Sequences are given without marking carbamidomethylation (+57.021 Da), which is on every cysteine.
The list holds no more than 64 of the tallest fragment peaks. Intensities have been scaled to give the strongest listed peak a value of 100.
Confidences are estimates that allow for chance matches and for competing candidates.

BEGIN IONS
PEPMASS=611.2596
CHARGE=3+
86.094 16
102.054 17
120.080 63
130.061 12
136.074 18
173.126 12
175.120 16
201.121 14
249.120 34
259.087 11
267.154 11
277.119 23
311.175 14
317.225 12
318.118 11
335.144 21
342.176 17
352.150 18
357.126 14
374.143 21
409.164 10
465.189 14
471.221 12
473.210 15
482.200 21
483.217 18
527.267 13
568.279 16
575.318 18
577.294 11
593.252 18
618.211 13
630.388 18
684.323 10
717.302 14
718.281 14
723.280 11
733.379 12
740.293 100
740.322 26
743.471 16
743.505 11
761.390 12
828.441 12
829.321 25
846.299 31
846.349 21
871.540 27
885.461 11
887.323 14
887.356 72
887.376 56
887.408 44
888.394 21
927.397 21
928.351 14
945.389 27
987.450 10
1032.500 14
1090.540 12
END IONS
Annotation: 102.054 (immonium E) | 120.080 (immonium F) | 175.120 (y1) | 318.118 (y2-NH3) | 335.144 (y2) | 374.143 (b3) | 465.189 (y3-NH3) | 473.210 (b4) | 593.252 (y4-H2O) | 723.280 (y5-NH3) | 740.293 (y5) | 887.376 (y6) | 928.351 (b8-NH3) | 945.389 (b8)
Sequence: MNQVEDEVFEEFCR
Confidence: 90%
Next best: none close
Modified residues: only the fixed ones | Calculated monoisotopic mass: 1830.7553 Da | Mass error: +0.9 ppm | Intensity explained: 33% | Bond coverage: 6 of 13 | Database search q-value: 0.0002 | Protein's organism: Homo sapiens | Measured neutral mass: 1830.757 Da | Stretches of unproven order: M1-Q3, E5-V8, E10-F12

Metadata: Species: Homo sapiens. Conditions of this sample: strain: 585A1 induced pluripotent stem cell line; material: cells. Digestion enzyme: trypsin. Instrument for these spectra: TripleTOF 5600.